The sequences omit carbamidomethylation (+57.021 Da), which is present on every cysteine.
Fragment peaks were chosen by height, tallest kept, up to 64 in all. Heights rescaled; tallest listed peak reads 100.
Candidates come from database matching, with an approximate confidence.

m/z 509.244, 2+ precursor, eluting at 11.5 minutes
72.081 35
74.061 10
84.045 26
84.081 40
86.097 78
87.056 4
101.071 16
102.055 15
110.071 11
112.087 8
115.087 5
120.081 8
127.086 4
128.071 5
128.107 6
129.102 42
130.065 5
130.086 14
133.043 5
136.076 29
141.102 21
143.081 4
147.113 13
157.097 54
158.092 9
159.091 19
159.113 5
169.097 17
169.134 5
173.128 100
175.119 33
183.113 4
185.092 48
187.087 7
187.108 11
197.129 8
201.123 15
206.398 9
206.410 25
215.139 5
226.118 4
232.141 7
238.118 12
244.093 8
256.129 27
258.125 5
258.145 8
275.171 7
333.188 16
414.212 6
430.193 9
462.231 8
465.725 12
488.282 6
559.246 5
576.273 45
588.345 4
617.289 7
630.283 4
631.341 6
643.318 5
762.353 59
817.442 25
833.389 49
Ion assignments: 74.06 (imm. T), 84.05 (imm. E-H2O), 87.06 (imm. N), 102.06 (imm. E), 112.09 (imm. R-NH3), 157.10 (a2+), 158.09 (y1-NH3+), 159.09 (imm. W), 175.12 (y1+), 185.09 (b2+), 232.14 (y2+), 238.12 (b3-H2O+), 256.13 (b3+), 333.19 (y3+), 462.23 (y4+), 465.73 (y8++), 559.25 (y5-NH3+), 576.27 (y5+), 762.35 (y6+), 833.39 (y7+)
Proposed peptide: SPAWNETGR - 99%
Modified residues: none
Matched intensity: 41%
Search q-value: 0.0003
From protein: Trinucleotide repeat-containing gene 6B protein (Tnrc6b, Q8BKI2)
Location: 840-848
Observed mass: 1016.473 Da

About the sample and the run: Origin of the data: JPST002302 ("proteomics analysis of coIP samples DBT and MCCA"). The origin of the sample is Mus musculus. The sample: genotype: wild type; treatment: IgG control pull-down. Digest: trypsin. Spectra were acquired by HCD fragmentation; the instrument was Q Exactive.